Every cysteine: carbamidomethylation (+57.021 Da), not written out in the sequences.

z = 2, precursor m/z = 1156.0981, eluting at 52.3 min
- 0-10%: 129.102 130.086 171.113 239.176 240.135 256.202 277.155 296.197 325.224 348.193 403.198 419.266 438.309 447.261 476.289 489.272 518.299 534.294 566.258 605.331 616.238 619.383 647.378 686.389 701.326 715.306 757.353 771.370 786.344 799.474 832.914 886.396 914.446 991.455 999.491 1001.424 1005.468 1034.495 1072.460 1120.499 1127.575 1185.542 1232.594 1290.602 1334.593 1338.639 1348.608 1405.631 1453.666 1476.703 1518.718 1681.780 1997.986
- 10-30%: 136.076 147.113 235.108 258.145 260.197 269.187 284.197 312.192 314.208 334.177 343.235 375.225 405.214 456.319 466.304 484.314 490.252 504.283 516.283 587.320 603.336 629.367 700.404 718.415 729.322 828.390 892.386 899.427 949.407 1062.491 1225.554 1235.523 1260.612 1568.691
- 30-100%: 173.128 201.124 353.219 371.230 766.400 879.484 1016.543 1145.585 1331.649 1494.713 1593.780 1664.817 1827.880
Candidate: SIIGIYAVYADEHLYLDDLK
Certainty: near certain, 99%
Molecular formula: C108H163N23O33; Monoisotopic mass: 2310.1784 Da; Intensity explained: 69%; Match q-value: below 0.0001; Neutral mass: 2310.182 Da; Stretches of unproven order: S1-I2
Fragment ions: y1-18 129.102, y1-17 130.086, imm. Y 136.076, y1 147.113, internal-IG 171.113, a2 173.128, b2 201.124, internal-YA 235.108, y2 260.197, internal-IY 277.155, internal-IIG 284.197, b3-18 296.197, b3 314.208, internal-GIY 334.177, a4 343.235, internal-IYA 348.193, b4-18 353.219, b4 371.230, y3 375.225, internal-GIYA 405.214, internal-IGIY 447.261, a5 456.319, b5-18 466.304, b5 484.314, y4 490.252, y5 603.336, a6 619.383, b6-18 629.367, b6 647.378, b7-18 700.404, b7 718.415, y6 766.400, b8-18 799.474, y14^2 832.914, y7 879.484, y15^2 914.446, y17^2 999.491, y8 1016.543, y9-18 1127.575, y9 1145.585, y10 1260.612, y11 1331.649, y12-18 1476.703, y12 1494.713, y13 1593.780, y14 1664.817, y15 1827.880, y17 1997.986

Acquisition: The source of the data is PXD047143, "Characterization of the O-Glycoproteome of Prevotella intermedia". Sample: Prevotella intermedia ATCC 25611 = DSM 20706. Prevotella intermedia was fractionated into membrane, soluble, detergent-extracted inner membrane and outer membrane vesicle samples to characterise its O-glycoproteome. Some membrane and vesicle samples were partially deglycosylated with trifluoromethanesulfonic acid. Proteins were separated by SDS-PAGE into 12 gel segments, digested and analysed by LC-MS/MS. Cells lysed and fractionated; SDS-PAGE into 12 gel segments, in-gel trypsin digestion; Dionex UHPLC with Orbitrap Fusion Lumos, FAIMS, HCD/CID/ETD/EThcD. Conditions of this sample: strain: ATCC 25611. Digestion: trypsin. The spectra were recorded on Orbitrap Fusion Lumos.